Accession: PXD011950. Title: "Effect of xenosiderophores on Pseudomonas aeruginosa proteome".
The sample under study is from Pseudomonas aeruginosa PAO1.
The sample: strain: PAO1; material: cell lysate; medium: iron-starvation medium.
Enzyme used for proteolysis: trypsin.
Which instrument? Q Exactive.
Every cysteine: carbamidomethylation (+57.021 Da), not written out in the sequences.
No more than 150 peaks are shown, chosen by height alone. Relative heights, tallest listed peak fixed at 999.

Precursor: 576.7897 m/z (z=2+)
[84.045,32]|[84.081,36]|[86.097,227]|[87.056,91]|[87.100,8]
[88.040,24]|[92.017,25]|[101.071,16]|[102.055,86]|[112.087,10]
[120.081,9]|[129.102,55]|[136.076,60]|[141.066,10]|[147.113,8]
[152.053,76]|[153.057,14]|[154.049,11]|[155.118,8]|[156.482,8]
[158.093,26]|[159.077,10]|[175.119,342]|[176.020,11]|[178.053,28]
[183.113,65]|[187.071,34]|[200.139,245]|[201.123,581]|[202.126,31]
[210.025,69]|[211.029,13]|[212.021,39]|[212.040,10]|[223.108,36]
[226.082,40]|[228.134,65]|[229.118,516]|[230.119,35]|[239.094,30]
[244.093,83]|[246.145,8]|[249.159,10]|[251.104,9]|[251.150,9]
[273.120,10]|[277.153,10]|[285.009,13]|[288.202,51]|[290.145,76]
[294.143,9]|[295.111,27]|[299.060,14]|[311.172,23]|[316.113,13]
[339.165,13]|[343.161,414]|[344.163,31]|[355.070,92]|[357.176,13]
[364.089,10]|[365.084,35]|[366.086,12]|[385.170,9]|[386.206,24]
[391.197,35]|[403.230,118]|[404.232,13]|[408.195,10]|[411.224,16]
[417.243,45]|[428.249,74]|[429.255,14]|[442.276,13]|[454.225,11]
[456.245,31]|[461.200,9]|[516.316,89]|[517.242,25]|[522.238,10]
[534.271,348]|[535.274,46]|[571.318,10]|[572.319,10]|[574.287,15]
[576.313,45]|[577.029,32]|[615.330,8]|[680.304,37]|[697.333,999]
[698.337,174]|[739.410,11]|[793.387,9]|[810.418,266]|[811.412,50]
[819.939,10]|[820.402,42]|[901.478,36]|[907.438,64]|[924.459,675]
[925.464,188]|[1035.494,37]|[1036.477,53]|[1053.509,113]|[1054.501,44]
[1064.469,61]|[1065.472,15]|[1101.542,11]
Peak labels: y1 175.119; y2 290.145; y3 403.230; y4 534.271; y5 697.333; y6 810.418; y7 924.459; y8 1053.509; b2 229.118; b3 343.161; b4 456.245; y1-17 158.093; y2-17 273.120; y3-17 386.206; y4-17 517.242; y5-17 680.304; y6-17 793.387; y7-17 907.438; y7-17(2+) 454.225; y8-18 1035.494; y8-17 1036.477; a2 201.123; a4 428.249; int(NI-28) 200.139; int(EN-18) 226.082; int(NI) 228.134; int(EN) 244.093; int(IY-28) 249.159; int(IY) 277.153; int(YM) 295.111; int(ENI-18) 339.165; int(ENI) 357.176; int(NIY) 391.197; int(IYM) 408.195; int(NIYM) 522.238; immonium E-18 84.045; immonium L/I 86.097; immonium N 87.056; immonium D 88.040; immonium E 102.055; immonium R-17 112.087; immonium Y 136.076; immonium L/I+i 87.100; a2+i 202.126; b2+i 230.119; b3+i 344.163; y3+i 404.232; a4+i 429.255; y4+i 535.274; y5+i 698.337; y7+i 925.464
Putative peptide: VENIYMIDR [99%]
Monoisotopic mass: 1151.5645 Da; Explained intensity: 81%; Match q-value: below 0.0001; Source protein: NADP-dependent malic enzyme (PA5046, Q9HUD3); Location: 212-220; Organism: Pseudomonas aeruginosa